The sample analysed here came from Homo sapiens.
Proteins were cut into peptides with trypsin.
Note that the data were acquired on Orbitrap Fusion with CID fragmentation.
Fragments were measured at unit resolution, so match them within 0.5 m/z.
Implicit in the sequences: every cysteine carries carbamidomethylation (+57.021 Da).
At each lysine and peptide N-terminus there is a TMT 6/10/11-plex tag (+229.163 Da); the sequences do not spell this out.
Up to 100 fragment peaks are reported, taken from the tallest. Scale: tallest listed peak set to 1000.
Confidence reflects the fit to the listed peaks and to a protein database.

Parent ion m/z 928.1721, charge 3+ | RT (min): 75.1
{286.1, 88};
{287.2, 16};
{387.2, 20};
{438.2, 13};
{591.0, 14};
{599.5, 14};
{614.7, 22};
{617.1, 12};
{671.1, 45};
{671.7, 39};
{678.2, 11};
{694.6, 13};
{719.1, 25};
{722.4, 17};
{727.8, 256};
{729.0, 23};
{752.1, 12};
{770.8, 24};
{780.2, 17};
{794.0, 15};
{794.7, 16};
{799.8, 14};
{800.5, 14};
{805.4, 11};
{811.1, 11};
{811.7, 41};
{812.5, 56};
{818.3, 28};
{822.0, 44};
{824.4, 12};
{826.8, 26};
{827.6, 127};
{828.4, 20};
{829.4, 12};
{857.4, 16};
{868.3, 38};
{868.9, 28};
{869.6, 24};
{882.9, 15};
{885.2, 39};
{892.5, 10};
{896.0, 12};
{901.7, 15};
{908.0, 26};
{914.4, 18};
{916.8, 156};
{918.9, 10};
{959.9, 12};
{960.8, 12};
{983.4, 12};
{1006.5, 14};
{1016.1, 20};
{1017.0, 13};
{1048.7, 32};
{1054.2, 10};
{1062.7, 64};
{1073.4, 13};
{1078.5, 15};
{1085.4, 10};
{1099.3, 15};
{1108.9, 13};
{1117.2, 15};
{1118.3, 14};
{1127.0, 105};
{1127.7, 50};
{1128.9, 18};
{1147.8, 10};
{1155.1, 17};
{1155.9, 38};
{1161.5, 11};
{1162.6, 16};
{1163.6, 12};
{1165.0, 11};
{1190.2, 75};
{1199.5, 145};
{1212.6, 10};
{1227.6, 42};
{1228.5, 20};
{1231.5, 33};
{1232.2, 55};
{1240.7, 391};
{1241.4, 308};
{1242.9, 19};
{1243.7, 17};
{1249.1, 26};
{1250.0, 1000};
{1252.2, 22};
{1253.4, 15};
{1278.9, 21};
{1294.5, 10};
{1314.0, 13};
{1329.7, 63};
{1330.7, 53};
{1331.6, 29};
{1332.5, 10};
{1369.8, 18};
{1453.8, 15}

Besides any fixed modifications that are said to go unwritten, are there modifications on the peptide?
No reportable modification.

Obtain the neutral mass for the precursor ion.
The expression (m/z − 1.00728) × 3 evaluates to 2781.494 Da.

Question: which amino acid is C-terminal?
Residue: leucine or isoleucine (L/I).

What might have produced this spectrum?
EHILPSLAHLLPALDCLEGSTPGL (0.99)

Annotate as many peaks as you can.
727.8 b11++, 916.8 b15-H2O++, 1199.5 a9, 1127.0 b18++, 286.1 y3, 1329.7 y13, 1330.7 y13 isotope, 1227.6 b9, 811.7 b13++, 868.3 b14++, 1249.1 b21++, 387.2 y4, 1228.5 b9 isotope

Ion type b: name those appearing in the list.
b9, b11, b13, b14, b18 and b21.

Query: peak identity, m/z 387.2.
The ion observed at m/z 387.2 is y4. It represents the last 4 residues (TPGL), charge 1+.